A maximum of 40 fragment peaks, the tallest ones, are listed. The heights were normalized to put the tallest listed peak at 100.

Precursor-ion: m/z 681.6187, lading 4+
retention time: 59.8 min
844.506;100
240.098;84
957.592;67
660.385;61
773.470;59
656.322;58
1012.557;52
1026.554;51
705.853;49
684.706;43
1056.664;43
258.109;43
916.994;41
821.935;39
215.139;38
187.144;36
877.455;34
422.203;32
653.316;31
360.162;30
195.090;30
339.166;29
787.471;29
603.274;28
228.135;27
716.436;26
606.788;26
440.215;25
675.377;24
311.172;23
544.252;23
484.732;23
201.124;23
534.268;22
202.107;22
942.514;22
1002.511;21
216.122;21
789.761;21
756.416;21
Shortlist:
1) EQVTLEPYERDHAVVIALYRPPK, probability 90%
Modified residues: none
Molecular formula: C124H195N33O36
Precursor error: +0.5 ppm
Matched intensity: 50%
Marked peaks: [(660.39, "y5+"), (773.47, "y6+"), (844.51, "y7+"), (957.59, "y8+"), (1056.66, "y9+"), (1012.56, "y17++"), (675.38, "y17+++"), (789.76, "y20+++"), (258.11, "b2+"), (240.10, "b2-H2O+"), (339.17, "b3-H2O+"), (440.22, "b4-H2O+"), (187.14, "int TL-CO"), (201.12, "int VT"), (215.14, "int TL"), (228.14, "int QV")]

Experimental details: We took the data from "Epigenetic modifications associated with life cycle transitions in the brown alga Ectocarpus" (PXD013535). Organism of origin: Ectocarpus siliculosus. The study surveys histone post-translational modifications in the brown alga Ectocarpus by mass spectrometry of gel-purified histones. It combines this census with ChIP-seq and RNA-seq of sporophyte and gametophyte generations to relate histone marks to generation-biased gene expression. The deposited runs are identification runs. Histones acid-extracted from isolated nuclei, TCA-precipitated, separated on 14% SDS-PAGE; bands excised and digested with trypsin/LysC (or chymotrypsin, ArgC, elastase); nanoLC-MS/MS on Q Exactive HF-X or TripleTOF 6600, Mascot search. Sample details: strain: Ec32; material: histones from isolated nuclei; extract: acid-extracted histones, SDS-PAGE gel band, protease digest. Protease used: trypsin. Spectra were acquired by HCD fragmentation; the instrument was Q Exactive HF-X.